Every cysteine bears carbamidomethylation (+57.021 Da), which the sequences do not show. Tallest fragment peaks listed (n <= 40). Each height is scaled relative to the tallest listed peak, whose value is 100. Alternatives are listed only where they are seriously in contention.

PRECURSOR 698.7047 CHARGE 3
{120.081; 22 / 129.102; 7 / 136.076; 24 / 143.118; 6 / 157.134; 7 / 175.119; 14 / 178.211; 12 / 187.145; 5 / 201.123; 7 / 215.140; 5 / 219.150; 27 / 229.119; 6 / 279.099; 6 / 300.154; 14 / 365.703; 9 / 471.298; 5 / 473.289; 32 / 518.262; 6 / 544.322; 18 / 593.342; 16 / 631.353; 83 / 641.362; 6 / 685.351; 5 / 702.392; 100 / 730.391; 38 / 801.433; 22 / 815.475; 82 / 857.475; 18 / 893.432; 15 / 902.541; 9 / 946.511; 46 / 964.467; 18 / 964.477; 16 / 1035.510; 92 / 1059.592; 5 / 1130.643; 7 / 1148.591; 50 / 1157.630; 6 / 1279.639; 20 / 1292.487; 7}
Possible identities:
1. KLDTSGQYAALMLASAGLQR (near certain)
Mods: none | Calculated monoisotopic mass: 2093.0939 Da | Explained intensity: 70% | Cleavages seen: 10 of 19 | Taxon: Trichoplusia ni | Order not shown by the fragments: K1-Y8, G17-Q19
Labelled peaks:
{120.081; 22 = ? / 129.102; 7 = ? / 136.076; 24 = immonium Y / 143.118; 6 = ? / 157.134; 7 = ? / 175.119; 14 = y1 / 178.211; 12 = ? / 187.145; 5 = ? / 201.123; 7 = LD-CO internal / 215.140; 5 = ? / 219.150; 27 = ? / 229.119; 6 = LD internal / 279.099; 6 = ? / 300.154; 14 = ? / 365.703; 9 = ? / 471.298; 5 = ? / 473.289; 32 = y4 / 518.262; 6 = b10^2 / 544.322; 18 = y5 / 593.342; 16 = ? / 631.353; 83 = y6 / 641.362; 6 = ? / 685.351; 5 = y7-NH3 / 702.392; 100 = y7 / 730.391; 38 = ? / 801.433; 22 = ? / 815.475; 82 = y8 / 857.475; 18 = ? / 893.432; 15 = b8 / 902.541; 9 = ? / 946.511; 46 = y9 / 964.467; 18 = ? / 964.477; 16 = b9 / 1035.510; 92 = b10 / 1059.592; 5 = y10 / 1130.643; 7 = y11 / 1148.591; 50 = b11 / 1157.630; 6 = ? / 1279.639; 20 = b12 / 1292.487; 7 = ?}

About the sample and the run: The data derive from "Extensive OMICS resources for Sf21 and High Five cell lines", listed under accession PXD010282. The study's record names Spodoptera frugiperda and Trichoplusia ni. Experimental condition: strain: High Five; material: cells; extract: tryptic peptides, high pH reversed-phase prefractionated; method: MaxQuant Andromeda peak list, HCD FTMS. The peptides result from digestion with trypsin. The software merged each recognised isotope cluster into one peak at charge 1.